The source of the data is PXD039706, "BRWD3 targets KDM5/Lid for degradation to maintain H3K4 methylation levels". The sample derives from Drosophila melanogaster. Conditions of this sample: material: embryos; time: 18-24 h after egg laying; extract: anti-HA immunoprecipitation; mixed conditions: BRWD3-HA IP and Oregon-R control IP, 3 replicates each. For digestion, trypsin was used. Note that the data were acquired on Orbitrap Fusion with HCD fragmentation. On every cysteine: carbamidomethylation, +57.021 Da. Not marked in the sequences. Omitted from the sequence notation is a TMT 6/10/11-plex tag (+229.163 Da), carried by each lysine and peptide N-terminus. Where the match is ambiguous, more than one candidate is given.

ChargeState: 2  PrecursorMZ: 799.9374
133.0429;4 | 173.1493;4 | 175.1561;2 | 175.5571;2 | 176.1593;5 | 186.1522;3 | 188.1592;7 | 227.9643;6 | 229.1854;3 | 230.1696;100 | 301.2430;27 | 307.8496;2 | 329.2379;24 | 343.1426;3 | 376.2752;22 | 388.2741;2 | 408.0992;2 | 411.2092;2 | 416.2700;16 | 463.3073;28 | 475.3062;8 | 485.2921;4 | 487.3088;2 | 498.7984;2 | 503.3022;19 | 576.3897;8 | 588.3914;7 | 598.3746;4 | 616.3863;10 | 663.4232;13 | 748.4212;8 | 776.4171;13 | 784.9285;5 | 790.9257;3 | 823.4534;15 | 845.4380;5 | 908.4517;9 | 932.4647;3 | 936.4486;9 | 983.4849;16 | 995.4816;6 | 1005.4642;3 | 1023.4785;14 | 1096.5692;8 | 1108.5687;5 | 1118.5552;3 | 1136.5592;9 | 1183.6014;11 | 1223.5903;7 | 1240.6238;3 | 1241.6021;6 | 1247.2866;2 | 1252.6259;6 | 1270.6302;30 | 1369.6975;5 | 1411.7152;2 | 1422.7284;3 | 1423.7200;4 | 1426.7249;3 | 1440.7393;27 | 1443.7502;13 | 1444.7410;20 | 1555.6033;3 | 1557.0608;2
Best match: VSSLCCSLSK
Posterior probability: 99%
PTMs: only the fixed ones | Precursor mass error: +1.8 ppm | Source protein: Lethal(2) giant larvae protein (l(2)gl, P08111) | Taxon: Drosophila melanogaster | Residues the ladder does not order: none
What each peak is: 133.0429 -> Imm-C(cam), 230.1696 -> cleaved tag, 301.2430 -> a1, 329.2379 -> b1, 376.2752 -> y1, 388.2741 -> a2, 408.0992 -> internal CCS, 416.2700 -> b2, 463.3073 -> y2, 475.3062 -> a3, 485.2921 -> b3-H2O, 503.3022 -> b3, 576.3897 -> y3, 588.3914 -> a4, 598.3746 -> b4-H2O, 616.3863 -> b4, 663.4232 -> y4, 748.4212 -> a5, 776.4171 -> b5, 790.9257 -> prec-H2O^2, 823.4534 -> y5, 908.4517 -> a6, 936.4486 -> b6, 983.4849 -> y6, 995.4816 -> a7, 1005.4642 -> b7-H2O, 1023.4785 -> b7, 1096.5692 -> y7, 1108.5687 -> a8, 1118.5552 -> b8-H2O, 1136.5592 -> b8, 1183.6014 -> y8, 1223.5903 -> b9, 1252.6259 -> y9-H2O, 1270.6302 -> y9